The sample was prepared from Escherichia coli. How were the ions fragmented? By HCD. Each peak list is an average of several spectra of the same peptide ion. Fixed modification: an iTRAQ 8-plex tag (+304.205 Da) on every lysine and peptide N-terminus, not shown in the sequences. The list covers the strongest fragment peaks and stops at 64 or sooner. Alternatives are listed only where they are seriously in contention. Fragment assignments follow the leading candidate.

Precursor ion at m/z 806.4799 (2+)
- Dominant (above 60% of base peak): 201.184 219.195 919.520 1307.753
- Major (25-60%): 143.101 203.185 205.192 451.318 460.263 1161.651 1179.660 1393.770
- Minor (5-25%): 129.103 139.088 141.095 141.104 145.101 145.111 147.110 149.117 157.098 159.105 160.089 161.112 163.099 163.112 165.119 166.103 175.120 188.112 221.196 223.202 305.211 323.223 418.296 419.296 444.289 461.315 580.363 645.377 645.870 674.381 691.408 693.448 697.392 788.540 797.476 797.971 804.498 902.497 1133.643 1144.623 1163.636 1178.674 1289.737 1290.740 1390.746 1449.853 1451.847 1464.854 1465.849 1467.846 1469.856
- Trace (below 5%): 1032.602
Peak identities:
451.318 → y1+
580.363 → y2+
693.448 → y3+
461.315 → b1+
691.408 → b3+
804.498 → b4+
919.520 → b5+
460.263 → b5++
1032.602 → b6+
1161.651 → b7+
1133.643 → y7-H2O+
674.381 → b3-NH3+
902.497 → b5-NH3+
1144.623 → b7-NH3+
797.476 → precursor-H2O++
797.971 → precursor-NH3++
305.211 → tag ion
Leading candidate: RTELDIEK (almost certain)
Elemental formula: C56[13C]14H122N18[15N]2O22
Calculated mass: 1610.9453 Da
Matched intensity: 27%
Protein match: Protein GrpE (grpE, P09372)